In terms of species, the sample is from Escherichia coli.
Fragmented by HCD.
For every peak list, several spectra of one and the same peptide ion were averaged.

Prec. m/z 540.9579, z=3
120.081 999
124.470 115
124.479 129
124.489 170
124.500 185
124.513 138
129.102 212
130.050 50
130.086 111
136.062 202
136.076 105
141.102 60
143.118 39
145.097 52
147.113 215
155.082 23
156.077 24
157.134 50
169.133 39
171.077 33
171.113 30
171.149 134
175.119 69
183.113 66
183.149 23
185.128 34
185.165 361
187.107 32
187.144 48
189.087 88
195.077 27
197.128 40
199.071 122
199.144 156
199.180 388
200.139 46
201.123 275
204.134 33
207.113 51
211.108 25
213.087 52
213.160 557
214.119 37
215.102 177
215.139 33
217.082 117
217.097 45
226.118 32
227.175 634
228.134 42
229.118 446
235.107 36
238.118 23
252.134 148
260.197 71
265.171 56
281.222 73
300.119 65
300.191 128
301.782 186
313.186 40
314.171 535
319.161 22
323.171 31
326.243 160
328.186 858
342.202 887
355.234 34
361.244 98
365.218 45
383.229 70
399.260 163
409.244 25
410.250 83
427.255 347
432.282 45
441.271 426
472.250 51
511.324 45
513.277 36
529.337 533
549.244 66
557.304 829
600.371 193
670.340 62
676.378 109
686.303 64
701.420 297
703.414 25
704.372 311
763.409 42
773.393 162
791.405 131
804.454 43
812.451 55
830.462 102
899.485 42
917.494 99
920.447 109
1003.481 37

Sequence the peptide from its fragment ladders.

The precursor is at m/z 540.9579, its charge is 3+, and its neutral mass is 1619.852 Da.

y-ion series, C-terminus onward, starting at 19.018 (water plus a proton):
y1 147.113: +128.095 = K
y2 260.197: +113.084 = L/I
y3 361.244: +101.047 = T
y4 432.282: +71.038 = A
y5 529.337: +97.055 = P
y6 600.371: +71.034 = A
y7 701.420: +101.049 = T
y8 830.462: +129.042 = E
y9 917.494: +87.032 = S
MH+ exceeds the last y ion by 703.37, corresponding to a gap of unknown composition

For the b series, read from the N-terminus and start from a proton (1.007):
b ion 557.304: +556.297 = a gap of unknown composition
b ion 704.372: +147.068 = F
b ion 791.405: +87.033 = S
b ion 920.447: +129.042 = E

The steps fix <gap 556.297>FSETAPATLK, where a mass stands for residues that they leave open. Any L could be I.

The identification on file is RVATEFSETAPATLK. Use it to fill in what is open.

Gap 556.297 -> RVATE (556.297)
The peptide's calculated mass is 1619.852 Da.

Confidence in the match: very strong, 99%
What each peak is: {"b2-NH3++": 120.081, "b5": 557.304, "y5": 529.337, "b6": 704.372, "y7": 701.420, "y1": 147.113, "y1-H2O": 129.102, "y6": 600.371, "b7-H2O": 773.393, "b7": 791.405, "y1-NH3": 130.086, "b8": 920.447, "a6": 676.378, "y8": 830.462, "y9": 917.494, "y3": 361.244, "b4-H2O": 410.250, "y2": 260.197, "internal PATL": 383.229, "y5++": 265.171, "y8-H2O": 812.451, "y4": 432.282, "y5-H2O": 511.324, "a7": 763.409, "y9-H2O": 899.485, "b9-H2O": 1003.481}